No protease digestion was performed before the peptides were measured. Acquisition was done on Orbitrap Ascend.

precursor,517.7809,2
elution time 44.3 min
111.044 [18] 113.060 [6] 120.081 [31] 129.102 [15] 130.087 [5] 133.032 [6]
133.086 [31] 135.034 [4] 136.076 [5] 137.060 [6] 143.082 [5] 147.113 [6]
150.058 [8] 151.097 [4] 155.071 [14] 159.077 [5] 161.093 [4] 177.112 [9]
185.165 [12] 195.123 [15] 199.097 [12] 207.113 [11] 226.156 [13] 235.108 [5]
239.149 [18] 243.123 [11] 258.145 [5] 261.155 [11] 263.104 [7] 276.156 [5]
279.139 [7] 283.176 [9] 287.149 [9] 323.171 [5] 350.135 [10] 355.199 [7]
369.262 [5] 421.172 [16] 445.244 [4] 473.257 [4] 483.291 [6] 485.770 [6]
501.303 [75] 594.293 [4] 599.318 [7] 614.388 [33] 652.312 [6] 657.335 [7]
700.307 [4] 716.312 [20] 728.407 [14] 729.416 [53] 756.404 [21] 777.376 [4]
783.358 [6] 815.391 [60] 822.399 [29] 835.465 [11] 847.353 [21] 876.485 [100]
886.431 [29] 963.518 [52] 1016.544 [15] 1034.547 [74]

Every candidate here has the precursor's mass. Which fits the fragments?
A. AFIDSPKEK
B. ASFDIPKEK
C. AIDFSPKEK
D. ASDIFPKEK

It's B: ASFDIPKEK.

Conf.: 99%
Assignments:
| m/z | ion |
|---|---|
| 147.113 | y1+ |
| 276.156 | y2+ |
| 501.303 | y4+ |
| 614.388 | y5+ |
| 729.416 | y6+ |
| 876.485 | y7+ |
| 963.518 | y8+ |
| 159.077 | b2+ |
| 421.172 | b4+ |
| 129.102 | y1-H2O+ |
| 130.087 | y1-NH3+ |
| 258.145 | y2-H2O+ |
| 483.291 | y4-H2O+ |
| 473.257 | y8-H2O++ |
| 350.135 | int SFD |
| 355.199 | int PKE |
| 120.081 | imm F |